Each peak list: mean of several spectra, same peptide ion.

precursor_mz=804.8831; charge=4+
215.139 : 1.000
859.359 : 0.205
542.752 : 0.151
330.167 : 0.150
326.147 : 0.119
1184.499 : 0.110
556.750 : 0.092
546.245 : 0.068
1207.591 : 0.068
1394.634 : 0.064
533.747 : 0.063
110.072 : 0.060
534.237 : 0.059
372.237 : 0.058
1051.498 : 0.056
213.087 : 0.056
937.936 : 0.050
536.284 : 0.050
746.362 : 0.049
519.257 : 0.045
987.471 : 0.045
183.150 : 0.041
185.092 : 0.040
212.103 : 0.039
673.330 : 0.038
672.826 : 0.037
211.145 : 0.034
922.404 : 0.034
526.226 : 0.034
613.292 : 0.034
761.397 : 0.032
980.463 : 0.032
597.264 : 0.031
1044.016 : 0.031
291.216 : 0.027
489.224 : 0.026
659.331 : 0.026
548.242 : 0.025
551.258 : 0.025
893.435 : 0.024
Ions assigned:
y4	489.224
y5 +G	546.245
y6 +L	659.331
y6++	330.167
y7 +S	746.362
y8 +F	893.435
y9 +S	980.463
y10 +A	1051.498
y12 +GV	1207.591
y13++ +H	672.826
y18++	937.936
y19++ +V	987.471
y20++ +L	1044.016
b3 +(itraq4)-GGI	372.237
imm. H	110.072
y13++ isotope	673.330
Proposed sequence: (itraq4)-GGIC(cam)NGDGGTPLVC(cam)EGLAHGVASFSLGPC(cam)GR
Conf.: probable, 90%
Not ruled out: nothing close
Bond coverage: 13 of 30

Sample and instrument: Species of origin: Plasmodium falciparum. Peptides were fragmented with HCD.